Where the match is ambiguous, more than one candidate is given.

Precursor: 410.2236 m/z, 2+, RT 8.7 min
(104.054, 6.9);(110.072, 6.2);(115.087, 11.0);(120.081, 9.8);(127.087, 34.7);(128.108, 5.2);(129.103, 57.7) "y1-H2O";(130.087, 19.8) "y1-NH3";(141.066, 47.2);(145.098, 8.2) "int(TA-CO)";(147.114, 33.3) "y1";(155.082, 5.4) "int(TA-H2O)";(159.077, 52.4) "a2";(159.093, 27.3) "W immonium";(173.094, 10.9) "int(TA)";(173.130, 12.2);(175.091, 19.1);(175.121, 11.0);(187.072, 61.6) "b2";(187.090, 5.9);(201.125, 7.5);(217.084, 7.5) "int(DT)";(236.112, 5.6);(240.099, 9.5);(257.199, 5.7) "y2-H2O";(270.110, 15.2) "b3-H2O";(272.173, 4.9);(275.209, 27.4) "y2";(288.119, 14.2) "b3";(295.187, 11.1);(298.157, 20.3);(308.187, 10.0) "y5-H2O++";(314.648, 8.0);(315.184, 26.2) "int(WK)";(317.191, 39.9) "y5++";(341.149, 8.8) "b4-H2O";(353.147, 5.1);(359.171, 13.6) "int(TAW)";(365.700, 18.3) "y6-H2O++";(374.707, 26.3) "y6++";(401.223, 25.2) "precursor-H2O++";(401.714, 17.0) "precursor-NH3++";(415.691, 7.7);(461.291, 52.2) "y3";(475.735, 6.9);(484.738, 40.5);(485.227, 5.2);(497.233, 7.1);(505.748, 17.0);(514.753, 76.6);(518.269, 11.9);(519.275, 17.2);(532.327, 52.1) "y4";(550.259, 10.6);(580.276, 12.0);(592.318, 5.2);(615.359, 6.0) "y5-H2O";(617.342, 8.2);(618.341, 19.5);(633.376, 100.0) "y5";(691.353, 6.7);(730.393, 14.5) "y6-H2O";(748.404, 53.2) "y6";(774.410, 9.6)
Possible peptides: {"ADTAWKK": 0.99}
Chemical formula: C37H58N10O11
Protein: Calcium-binding protein (C3Y92_19120, A0A4P6HQY9)
Precursor neutral mass: 818.433 Da

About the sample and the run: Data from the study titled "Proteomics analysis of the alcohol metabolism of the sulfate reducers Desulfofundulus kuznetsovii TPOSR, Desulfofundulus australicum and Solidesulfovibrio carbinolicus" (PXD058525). Recorded for this sample: material: cells; genotype: wild type; treatment: electron donor: methanol; dose: 20 mM; medium: sulfate basal medium with cobalt and vitamin B12; time: mid-exponential phase. The proteins were cleaved with trypsin. Fragment spectra were generated by HCD and measured on Orbitrap Exploris 480.